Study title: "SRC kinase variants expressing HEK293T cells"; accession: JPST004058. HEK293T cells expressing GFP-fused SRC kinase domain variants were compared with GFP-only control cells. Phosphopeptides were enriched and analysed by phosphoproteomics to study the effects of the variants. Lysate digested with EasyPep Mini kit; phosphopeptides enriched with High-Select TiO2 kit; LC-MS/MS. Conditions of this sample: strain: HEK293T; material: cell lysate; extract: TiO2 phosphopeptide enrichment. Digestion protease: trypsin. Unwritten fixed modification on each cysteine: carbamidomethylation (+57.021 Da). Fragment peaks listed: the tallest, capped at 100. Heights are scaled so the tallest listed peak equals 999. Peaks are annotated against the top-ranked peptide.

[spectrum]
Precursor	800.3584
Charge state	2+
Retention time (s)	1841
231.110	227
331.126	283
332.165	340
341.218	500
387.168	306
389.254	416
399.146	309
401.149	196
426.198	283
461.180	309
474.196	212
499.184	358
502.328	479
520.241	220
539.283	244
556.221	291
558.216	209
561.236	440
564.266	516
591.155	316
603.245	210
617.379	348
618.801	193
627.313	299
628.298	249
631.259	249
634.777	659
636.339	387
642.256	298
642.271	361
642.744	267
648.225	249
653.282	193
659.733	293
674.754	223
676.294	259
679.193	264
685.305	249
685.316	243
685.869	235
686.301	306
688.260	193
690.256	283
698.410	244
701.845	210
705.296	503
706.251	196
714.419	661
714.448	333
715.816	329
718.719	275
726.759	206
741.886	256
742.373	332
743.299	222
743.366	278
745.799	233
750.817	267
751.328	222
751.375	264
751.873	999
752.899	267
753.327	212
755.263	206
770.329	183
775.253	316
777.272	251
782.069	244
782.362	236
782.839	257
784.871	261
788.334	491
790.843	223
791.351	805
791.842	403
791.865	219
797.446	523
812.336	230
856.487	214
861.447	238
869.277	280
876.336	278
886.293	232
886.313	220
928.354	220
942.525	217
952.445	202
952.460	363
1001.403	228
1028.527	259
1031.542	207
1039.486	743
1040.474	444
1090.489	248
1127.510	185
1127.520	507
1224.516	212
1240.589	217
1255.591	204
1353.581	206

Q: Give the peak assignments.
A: 389.254 = y3 +LTR, 502.328 = y4 +I, 714.419 = y6 +PD, 952.445 = y8 +GT(+79.97), 1039.486 = y9 +S, 520.241 = y9^2, 685.305 = y12^2 +ENS, 750.817 = y13^2 +M, 474.196 = b4, 561.236 = b5 +S, 705.296 = b7 +SG, 886.293 = b8 +T(+79.97), 797.446 = y7-98, 1028.527 = y10-98, 676.294 = y12-18^2, 701.845 = y13-98^2, 688.260 = b7-17, 788.334 = b8-98, 869.277 = b8-17, 332.165 = a3, 751.375 = p-98^2, 791.351 = p-18^2, 791.842 = p-17^2, 331.126 = internal-ENS

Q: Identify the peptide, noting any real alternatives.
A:
- VMENSSGT(+79.97)PDILTR | 95%

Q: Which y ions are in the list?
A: y3, y4, y6, y8, y9, y12 and y13.

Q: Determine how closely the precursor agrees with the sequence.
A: From the calculated m/z, 800.3578, an error of +0.7 ppm follows.